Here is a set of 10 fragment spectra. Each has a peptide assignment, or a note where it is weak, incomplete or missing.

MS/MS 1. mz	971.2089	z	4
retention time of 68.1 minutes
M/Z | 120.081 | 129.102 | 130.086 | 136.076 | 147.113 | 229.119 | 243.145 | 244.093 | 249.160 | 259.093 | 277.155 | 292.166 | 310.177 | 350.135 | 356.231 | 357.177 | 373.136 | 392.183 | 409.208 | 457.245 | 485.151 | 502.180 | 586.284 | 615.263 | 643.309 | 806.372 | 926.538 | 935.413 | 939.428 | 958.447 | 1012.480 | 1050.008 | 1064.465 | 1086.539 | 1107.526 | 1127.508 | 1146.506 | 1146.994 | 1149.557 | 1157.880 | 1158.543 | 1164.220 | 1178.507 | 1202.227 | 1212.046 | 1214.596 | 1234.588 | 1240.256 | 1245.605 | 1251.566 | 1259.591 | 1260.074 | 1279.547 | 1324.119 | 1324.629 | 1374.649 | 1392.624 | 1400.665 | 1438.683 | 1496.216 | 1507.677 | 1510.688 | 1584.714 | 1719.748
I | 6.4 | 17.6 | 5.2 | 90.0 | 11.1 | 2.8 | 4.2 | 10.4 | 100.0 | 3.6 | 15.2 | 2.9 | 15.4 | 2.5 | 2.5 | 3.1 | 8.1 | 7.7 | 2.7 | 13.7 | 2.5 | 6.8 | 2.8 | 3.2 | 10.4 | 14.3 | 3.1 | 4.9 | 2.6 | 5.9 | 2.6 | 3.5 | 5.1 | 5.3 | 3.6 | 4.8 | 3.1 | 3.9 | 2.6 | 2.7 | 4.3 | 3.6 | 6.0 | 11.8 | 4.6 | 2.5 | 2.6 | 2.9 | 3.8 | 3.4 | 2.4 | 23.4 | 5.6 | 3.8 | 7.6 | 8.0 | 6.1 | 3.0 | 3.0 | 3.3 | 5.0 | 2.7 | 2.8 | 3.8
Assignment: YIDQEELN(+0.98)KTKPIWTRNTEDITQEEYGEFYK, probability 0.45 / YIDQEELNKTKPIWTRN(+0.98)TEDITQEEYGEFYK, probability 0.15 / YIDQEELNKTKPIWTRNTEDITQ(+0.98)EEYGEFYK, probability 0.10 / YIDQEELNKTKPIWTRNTEDITQEEYGEFYK at M+1, probability 0.10 / other, probability 0.20
Precursor neutral mass: 3880.806 Da
Interpreted peaks (top candidate):
a2 249.160
Imm-Y 136.076
y20²⁺ 1260.074
y1-H2O 129.102
y2 310.177
b2 277.155
y6 806.372
y3 457.245
y1 147.113
DQ internal 244.093
y5 643.309
DQE internal 373.136
y22²⁺ 1374.649
b3 392.183
y21²⁺ 13C 1324.629
DQEE internal 502.180
Imm-F 120.081
y1-NH3 130.086
y8 1064.465
y7 935.413
y21²⁺ 1324.119
EE internal 259.093
y28³⁺ 1164.220
y20-NH3²⁺ 1251.566
y24²⁺ 1496.216
IDQ internal 357.177
y18-NH3²⁺ 1146.506
y23²⁺ 1438.683
y2-H2O 292.166
y30³⁺ 1240.256
ID internal 229.119
y4 586.284
EYG internal 350.135

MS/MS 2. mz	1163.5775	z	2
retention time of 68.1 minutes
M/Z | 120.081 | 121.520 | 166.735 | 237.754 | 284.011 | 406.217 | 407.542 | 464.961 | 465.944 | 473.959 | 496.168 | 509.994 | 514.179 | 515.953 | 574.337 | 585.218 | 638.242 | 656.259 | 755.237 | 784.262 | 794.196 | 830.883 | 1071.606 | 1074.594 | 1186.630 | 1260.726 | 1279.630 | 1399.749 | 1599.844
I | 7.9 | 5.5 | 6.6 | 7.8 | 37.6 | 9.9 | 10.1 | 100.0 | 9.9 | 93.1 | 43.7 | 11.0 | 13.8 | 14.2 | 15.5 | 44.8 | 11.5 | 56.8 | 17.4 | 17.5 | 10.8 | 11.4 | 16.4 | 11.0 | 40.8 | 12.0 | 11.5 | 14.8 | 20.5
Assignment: (-17.03)-QEESGAAASLNVDAAVQQWLQK, probability 0.90
Modified residues: cyclisation to pyroglutamate on the N-terminus | Precursor neutral mass: 2325.140 Da
Interpreted peaks:
b7 656.259
b6 585.218
b5-H2O 496.168
y10 1186.630
y14 1599.844
y9 1071.606
y4 574.337
y12 1399.749
b5 514.179
b7-H2O 638.242

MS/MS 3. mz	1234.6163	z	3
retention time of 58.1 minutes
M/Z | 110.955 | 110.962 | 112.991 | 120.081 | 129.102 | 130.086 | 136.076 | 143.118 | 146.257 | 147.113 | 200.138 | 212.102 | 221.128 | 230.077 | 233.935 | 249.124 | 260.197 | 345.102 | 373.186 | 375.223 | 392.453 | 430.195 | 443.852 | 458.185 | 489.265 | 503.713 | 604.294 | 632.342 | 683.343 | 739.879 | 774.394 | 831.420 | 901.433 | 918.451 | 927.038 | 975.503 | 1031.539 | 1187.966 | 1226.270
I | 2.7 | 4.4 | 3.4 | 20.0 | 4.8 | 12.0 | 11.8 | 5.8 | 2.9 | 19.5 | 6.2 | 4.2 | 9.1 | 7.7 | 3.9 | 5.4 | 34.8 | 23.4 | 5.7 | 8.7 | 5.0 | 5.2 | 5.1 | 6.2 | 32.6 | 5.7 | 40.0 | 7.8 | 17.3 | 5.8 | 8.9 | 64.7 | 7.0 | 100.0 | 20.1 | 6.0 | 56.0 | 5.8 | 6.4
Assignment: AAIQTFQNTYQVLAVTFNDTSDQIISGGIDNDIK at M+1, probability 0.90
Modified residues: none | Precursor neutral mass: 3700.827 Da (M+1 peak)
Interpreted peaks:
y9 918.451
y8 831.420
y10 1031.539
y5 604.294
y2 260.197
y4 489.265
DND internal 345.102
Imm-F 120.081
y1 147.113
y1-NH3 130.086
Imm-Y 136.076
TF-CO internal 221.128
y7 774.394
y3 375.223
b6 632.342
ND internal 230.077
y9-NH3 901.433
IDND internal 458.185
b9 975.503
TF internal 249.124
y1-H2O 129.102

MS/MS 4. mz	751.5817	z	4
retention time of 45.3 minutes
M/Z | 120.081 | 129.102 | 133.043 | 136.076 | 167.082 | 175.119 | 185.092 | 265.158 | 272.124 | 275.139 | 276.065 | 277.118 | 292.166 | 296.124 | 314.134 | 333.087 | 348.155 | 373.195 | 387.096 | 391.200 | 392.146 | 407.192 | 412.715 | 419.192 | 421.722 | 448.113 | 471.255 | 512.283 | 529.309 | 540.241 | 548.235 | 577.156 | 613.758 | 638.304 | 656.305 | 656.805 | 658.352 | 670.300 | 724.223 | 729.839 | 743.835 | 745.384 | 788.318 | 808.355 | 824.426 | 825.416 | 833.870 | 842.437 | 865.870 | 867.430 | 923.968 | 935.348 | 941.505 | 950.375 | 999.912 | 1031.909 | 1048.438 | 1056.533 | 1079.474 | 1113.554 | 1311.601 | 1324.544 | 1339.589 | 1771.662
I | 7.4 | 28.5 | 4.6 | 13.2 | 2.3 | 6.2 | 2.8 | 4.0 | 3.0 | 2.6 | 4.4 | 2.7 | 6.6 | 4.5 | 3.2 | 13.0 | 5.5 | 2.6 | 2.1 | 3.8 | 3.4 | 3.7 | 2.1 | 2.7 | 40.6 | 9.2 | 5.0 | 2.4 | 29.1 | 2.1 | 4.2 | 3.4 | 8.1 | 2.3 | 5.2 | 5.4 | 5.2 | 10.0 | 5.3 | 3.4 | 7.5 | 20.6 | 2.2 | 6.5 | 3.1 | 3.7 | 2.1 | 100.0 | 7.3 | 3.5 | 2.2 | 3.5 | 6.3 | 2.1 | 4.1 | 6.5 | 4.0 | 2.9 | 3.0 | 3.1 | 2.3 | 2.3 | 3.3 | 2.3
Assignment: YKDSAQRDDM(+15.99)IFEDC(+57.02)GDVPSEPKER, probability 0.98
Modified residues: oxidation on M10 and carbamidomethylation on C15 | Precursor neutral mass: 3002.298 Da
Interpreted peaks:
y7 842.437
y7²⁺ 421.722
y4 529.309
y6 745.384
Imm-Y 136.076
DC(+57.02)G internal 333.087
b11²⁺ 670.300
DC(+57.02)GD internal 448.113
b10²⁺ 613.758
b12²⁺ 743.835
Imm-F 120.081
b14²⁺ 865.870
b2 292.166
b17²⁺ 1031.909
b13²⁺ 808.355
y8 941.505
y1 175.119
y5 658.352
y8²⁺ 471.255
Imm-C(cam) 133.043
PSE-H2O internal 296.124
DC(+57.02) internal 276.065
b5-NH3 548.235
y4²⁺ 265.158
y7-NH3 825.416
b3 407.192
FED internal 392.146
b11 1339.589
PSE internal 314.134
y10 1113.554
y7-H2O 824.426
GDV internal 272.124
b9 1079.474
y9 1056.533
PS internal 185.092
FE internal 277.118
b2-NH3 275.139
y6²⁺ 373.195
y4-NH3 512.283
a11 1311.601
PS-H2O internal 167.082
b9²⁺ 540.241
y7-H2O²⁺ 412.715

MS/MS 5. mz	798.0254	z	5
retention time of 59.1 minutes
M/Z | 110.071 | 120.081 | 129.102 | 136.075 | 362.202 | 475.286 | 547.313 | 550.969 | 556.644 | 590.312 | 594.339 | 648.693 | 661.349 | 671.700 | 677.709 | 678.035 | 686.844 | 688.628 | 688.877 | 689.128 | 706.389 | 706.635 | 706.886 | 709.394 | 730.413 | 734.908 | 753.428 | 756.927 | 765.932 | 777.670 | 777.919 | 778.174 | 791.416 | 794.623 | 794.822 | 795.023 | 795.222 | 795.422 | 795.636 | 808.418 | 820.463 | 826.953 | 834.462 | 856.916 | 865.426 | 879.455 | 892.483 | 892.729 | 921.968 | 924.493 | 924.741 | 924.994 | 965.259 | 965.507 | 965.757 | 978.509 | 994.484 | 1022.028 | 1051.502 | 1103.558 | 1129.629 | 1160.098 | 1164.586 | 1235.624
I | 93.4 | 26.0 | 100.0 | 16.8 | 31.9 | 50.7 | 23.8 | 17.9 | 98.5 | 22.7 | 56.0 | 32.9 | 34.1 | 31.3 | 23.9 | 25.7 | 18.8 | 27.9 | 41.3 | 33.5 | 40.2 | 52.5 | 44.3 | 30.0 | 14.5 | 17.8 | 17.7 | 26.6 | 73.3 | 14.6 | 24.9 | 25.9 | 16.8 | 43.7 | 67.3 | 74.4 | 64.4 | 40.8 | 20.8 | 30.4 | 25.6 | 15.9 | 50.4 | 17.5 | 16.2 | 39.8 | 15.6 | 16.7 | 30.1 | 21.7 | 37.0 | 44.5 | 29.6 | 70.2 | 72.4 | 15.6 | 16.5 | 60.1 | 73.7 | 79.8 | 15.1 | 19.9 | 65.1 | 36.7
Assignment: KYESVLQLGRALTAHLYSLLQTQHALGDAFADLSQK, probability 0.99
Modified residues: none | Precursor neutral mass: 3985.091 Da
Interpreted peaks:
y1-H2O 129.102
b15³⁺ 556.644
Imm-H 110.071
y20²⁺ 1103.558
precursor-NH3⁵⁺ 13C2 795.023
y10 1051.502
b14²⁺ 765.932
precursor-NH3⁵⁺ 13C 794.822
y11 1164.586
precursor-NH3⁵⁺ 13C3 795.222
y19²⁺ 1022.028
b16³⁺ 594.339
y4 475.286
b15²⁺ 834.462
precursor-NH3⁵⁺ 794.623
y8 879.455
y12 1235.624
y6 661.349
b17³⁺ 648.693
y3 362.202
y7 808.418
y17²⁺ 921.968
b14-H2O²⁺ 756.927
Imm-F 120.081
b18³⁺ 677.709
y5 590.312
y21²⁺ 1160.098
y13²⁺ 686.844
y16-NH3²⁺ 856.916
Imm-Y 136.075
y9 994.484
y16²⁺ 865.426
y18²⁺ 978.509
b13²⁺ 730.413

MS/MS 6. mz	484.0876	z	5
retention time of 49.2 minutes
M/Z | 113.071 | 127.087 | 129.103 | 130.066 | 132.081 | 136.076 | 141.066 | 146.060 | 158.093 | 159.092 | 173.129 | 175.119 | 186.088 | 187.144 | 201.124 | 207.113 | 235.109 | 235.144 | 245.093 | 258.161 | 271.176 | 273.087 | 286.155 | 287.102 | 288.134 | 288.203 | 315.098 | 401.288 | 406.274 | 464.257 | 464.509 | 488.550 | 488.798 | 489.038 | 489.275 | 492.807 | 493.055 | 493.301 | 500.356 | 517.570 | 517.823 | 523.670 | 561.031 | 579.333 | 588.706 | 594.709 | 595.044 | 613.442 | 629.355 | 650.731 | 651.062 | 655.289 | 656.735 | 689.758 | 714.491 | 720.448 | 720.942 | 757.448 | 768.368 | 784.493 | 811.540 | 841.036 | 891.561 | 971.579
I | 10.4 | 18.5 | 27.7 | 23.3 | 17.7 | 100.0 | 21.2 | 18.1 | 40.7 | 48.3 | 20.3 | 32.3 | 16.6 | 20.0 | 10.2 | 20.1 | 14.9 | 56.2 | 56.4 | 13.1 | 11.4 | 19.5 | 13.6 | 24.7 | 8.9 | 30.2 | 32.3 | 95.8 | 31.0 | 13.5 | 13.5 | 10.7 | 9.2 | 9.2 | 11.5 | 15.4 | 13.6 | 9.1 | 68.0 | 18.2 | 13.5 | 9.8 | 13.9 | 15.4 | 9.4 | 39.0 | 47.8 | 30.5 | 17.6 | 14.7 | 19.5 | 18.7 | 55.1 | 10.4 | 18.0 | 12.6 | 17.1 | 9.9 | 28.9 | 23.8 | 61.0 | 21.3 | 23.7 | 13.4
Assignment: NAYVWTLKGRTWKPTLVILR at M+1, probability 0.90
Modified residues: none | Precursor neutral mass: 2415.402 Da (M+1 peak)
Interpreted peaks:
Imm-Y 136.076
y3 401.288
y4 500.356
y7 811.540
y16³⁺ 656.735
Imm-W 159.092
y15³⁺ 13C 595.044
a2 158.093
y15³⁺ 594.709
y1 175.119
y7²⁺ 406.274
y5 613.442
y2 288.203
y13²⁺ 784.493
y15²⁺ 891.561
y14²⁺ 841.036
AY-CO internal 207.113
y6 714.491
b2 186.088
AY internal 235.109
y14³⁺ 561.031
VW internal 286.155
VW-CO internal 258.161
y12²⁺ 720.448
y2-NH3 271.176
y17³⁺ 689.758
WT internal 288.134

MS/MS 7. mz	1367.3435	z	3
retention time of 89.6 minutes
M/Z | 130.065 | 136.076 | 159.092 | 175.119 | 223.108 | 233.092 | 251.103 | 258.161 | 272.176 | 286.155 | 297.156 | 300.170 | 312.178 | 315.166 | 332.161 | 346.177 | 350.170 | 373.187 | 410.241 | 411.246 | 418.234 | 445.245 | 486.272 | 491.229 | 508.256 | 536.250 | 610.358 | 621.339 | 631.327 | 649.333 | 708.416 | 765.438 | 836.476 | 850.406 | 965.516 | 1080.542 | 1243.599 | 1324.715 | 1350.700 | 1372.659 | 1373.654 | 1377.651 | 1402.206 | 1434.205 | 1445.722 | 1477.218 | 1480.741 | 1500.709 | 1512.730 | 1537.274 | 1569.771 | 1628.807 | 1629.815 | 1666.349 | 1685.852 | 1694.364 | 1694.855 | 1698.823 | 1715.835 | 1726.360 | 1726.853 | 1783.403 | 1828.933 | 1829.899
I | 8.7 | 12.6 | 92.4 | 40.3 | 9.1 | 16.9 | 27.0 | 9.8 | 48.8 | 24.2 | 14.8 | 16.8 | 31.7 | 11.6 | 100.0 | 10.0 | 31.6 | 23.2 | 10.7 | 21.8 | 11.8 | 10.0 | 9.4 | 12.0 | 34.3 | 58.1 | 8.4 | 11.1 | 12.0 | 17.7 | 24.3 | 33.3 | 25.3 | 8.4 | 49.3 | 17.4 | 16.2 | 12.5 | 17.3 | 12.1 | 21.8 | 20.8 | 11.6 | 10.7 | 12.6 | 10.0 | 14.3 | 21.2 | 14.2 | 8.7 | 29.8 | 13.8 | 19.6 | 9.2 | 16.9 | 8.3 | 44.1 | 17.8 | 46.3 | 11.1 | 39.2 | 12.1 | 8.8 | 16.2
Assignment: YSVWIGGSILASLSTFQQM(+15.99)WISKQEYDEAGPSIVHR, probability 0.99
Modified residues: oxidation on M19 | Precursor neutral mass: 4099.009 Da
Interpreted peaks:
b3-H2O 332.161
Imm-W 159.092
b4 536.250
y9 965.516
WI-CO internal 272.176
y15 1715.835
y1 175.119
y31²⁺ 13C 1726.853
a4 508.256
y7 765.438
y2 312.178
b3 350.170
b2 251.103
y8 836.476
y6 708.416
VW internal 286.155
SVW internal 373.187
y3 411.246
y13 1500.709
y14 13C 1629.815
y15-NH3 1698.823
b5 649.333
y10 1080.542
b2-H2O 233.092
WI internal 300.170
y11 1243.599
y26-CH4SO²⁺ 1480.741
y26²⁺ 1512.730
y14 1628.807
Imm-Y 136.076
y12 1372.659
b5-H2O 631.327
IGGS internal 315.166
a5 621.339
y31²⁺ 1726.360
y25²⁺ 1477.218
VW-CO internal 258.161
SVWI internal 486.272
a2 223.108
y16 1828.933
b8 850.406
y31-CH4SO²⁺ 1694.364

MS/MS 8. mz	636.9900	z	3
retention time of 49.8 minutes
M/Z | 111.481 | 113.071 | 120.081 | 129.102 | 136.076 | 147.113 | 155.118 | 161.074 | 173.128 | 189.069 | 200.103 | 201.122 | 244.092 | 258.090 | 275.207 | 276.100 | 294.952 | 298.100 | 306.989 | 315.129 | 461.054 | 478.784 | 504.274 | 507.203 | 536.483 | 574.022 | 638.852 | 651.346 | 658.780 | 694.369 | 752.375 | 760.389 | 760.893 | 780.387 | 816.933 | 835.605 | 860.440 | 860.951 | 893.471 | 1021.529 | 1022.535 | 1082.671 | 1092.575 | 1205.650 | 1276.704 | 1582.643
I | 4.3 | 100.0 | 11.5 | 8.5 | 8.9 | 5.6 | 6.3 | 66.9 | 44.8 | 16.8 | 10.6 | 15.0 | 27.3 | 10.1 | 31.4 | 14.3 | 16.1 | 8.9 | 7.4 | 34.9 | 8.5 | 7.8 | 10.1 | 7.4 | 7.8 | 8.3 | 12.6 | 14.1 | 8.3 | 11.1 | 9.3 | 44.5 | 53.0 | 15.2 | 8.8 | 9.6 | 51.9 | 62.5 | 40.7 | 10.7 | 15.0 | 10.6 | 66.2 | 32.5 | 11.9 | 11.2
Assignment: GMSIDQALAQLEFNDKK at M+1, probability 0.90
Modified residues: none | Precursor neutral mass: 1907.948 Da (M+1 peak)
Interpreted peaks:
a2 161.074
y9 1092.575
y13²⁺ 13C 760.893
y15²⁺ 860.440
SI-CO internal 173.128
y13²⁺ 760.389
y7 893.471
DQA internal 315.129
y10 1205.650
y2 275.207
DQ internal 244.092
b2 189.069
y6 780.387
SI internal 201.122
y8 13C 1022.535
b3 276.100
y5 651.346
y11²⁺ 638.852
Imm-F 120.081
y12-NH3²⁺ 694.369
y8 1021.529
QA internal 200.103
b3-H2O 258.090
y4 504.274
y14²⁺ 816.933
y1-H2O 129.102
y1 147.113

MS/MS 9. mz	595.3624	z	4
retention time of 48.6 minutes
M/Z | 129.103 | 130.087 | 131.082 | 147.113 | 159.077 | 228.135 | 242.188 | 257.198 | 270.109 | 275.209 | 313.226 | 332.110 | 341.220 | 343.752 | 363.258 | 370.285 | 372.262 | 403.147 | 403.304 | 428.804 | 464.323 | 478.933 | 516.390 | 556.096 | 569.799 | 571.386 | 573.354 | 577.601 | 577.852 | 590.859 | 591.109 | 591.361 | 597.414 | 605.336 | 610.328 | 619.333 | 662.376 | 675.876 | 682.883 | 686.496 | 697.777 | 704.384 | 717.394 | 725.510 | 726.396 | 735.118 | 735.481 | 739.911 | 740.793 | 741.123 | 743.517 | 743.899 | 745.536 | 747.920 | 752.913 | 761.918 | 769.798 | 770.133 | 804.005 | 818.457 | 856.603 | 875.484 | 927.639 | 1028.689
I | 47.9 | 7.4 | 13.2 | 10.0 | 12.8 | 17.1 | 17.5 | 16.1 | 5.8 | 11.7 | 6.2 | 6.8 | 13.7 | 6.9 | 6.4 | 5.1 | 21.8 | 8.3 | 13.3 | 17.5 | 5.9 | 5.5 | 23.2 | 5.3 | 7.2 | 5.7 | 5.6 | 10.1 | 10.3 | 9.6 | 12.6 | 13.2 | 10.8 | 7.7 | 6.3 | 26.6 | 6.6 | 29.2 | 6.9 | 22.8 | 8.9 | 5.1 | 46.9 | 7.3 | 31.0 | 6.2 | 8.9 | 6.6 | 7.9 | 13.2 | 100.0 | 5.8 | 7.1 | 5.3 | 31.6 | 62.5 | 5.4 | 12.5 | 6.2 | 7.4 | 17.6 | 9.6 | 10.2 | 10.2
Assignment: ASEDLKKHGATVLTALGGILKKK, probability 0.99
Modified residues: none | Precursor neutral mass: 2377.420 Da
Interpreted peaks:
y7 743.517
b15²⁺ 761.918
y1-H2O 129.103
b14-H2O²⁺ 717.394
b15-H2O²⁺ 752.913
b14²⁺ 726.396
b13²⁺ 675.876
b12²⁺ 619.333
y4 516.390
y6 686.496
y7²⁺ 372.262
y8 856.603
y8²⁺ 428.804
LK internal 242.188
LGG internal 228.135
y2-H2O 257.198
LGGI internal 341.220
y3 403.304
a2 131.082
precursor-NH3⁴⁺ 13C 591.361
y21³⁺ 13C 741.123
b2 159.077
precursor-NH3⁴⁺ 591.109
y22³⁺ 13C 770.133
y2 275.209
y22⁴⁺ 13C 577.852
y10 1028.689
y9 927.639
y22⁴⁺ 577.601
y1 147.113
b18²⁺ 875.484
precursor-H2O⁴⁺ 590.859
y20³⁺ 697.777
y15²⁺ 735.481
b4 403.147
y21³⁺ 740.793
b16²⁺ 818.457
y1-NH3 130.087
b11²⁺ 569.799
y6²⁺ 343.752
SED internal 332.110
b12-H2O²⁺ 610.328
y16²⁺ 804.005
y9²⁺ 464.323
b3-H2O 270.109
y11²⁺ 571.386
y22³⁺ 769.798
LKK internal 370.285

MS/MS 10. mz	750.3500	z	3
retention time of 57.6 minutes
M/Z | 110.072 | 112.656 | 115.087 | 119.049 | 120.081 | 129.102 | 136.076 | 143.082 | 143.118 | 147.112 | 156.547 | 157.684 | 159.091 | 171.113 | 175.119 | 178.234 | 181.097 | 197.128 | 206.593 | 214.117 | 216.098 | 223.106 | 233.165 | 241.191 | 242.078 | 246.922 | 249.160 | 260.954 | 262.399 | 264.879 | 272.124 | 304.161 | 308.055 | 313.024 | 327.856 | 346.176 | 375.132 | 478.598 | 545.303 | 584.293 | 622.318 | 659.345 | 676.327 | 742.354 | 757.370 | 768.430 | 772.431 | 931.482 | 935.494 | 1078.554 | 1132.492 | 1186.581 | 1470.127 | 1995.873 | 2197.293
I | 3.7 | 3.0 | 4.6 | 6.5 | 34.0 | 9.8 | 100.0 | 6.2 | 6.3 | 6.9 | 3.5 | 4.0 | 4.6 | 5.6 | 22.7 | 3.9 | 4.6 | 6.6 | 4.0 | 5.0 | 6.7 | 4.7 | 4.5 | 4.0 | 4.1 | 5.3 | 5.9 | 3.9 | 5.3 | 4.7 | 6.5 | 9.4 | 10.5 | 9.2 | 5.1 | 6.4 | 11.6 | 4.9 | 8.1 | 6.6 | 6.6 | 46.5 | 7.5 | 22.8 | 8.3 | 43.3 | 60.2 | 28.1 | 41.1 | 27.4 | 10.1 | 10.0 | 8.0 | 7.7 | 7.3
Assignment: AAEYQLN(+0.98)DSASYYLNQLER, probability 0.80 / AAEYQLNDSASYYLNQLER at M+1, probability 0.15
The extra dalton could be deamidation or an isotope peak.
Precursor neutral mass: 2248.028 Da
Interpreted peaks (top candidate):
Imm-Y 136.076
y6 772.431
y5 659.345
y7 935.494
y1 175.119
y2 304.161
y4 545.303
b6 676.327
y9-H2O²⁺ 584.293
b3 272.124
b2 143.082
a2 115.087

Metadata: The sample derives from Homo sapiens. Enzyme used for proteolysis: trypsin. These are HCD spectra.